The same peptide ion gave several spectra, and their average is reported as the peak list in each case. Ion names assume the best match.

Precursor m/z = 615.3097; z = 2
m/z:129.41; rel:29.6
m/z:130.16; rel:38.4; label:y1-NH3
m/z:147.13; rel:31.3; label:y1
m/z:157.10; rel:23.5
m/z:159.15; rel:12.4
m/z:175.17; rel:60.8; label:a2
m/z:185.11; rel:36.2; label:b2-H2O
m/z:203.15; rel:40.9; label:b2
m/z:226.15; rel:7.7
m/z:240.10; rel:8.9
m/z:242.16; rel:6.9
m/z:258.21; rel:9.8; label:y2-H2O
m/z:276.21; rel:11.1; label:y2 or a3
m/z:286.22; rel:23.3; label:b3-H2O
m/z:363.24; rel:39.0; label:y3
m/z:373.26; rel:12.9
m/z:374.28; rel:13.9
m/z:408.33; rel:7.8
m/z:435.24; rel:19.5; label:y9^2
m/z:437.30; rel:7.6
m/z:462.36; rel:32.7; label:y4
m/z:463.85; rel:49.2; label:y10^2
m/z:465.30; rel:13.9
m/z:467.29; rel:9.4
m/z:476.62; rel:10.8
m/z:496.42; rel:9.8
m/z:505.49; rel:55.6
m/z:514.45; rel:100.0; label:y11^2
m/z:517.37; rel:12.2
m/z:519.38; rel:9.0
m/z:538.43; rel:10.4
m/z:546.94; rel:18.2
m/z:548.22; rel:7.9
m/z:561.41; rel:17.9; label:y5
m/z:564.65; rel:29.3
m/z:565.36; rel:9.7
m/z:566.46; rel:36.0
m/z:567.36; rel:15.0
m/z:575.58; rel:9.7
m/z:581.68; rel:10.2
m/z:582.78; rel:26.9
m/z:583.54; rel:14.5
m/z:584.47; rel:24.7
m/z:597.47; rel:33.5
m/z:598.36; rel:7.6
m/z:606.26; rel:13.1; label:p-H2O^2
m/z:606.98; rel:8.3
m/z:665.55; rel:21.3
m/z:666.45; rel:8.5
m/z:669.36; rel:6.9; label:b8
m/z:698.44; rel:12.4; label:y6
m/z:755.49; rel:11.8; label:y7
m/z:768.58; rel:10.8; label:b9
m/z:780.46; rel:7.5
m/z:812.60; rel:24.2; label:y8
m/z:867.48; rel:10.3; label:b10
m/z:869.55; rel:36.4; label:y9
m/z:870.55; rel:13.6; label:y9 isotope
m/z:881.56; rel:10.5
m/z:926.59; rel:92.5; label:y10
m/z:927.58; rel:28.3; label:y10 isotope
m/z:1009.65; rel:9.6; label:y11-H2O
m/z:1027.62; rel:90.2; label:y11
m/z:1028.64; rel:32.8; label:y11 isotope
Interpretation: TTTGGGGHVVSEK (99%)
Modifications: none | Molecular formula: C50H84N16O20 | Theoretical neutral mass: 1228.6048 Da | Share of listed intensity explained: 62% | Bonds covered: 10 of 12 | Stretches of unproven order: S11-E12

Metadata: The sample comes from Zea mays. The experiment used HCD for fragmentation. Low-resolution MS/MS; allow 0.5 m/z on fragment masses.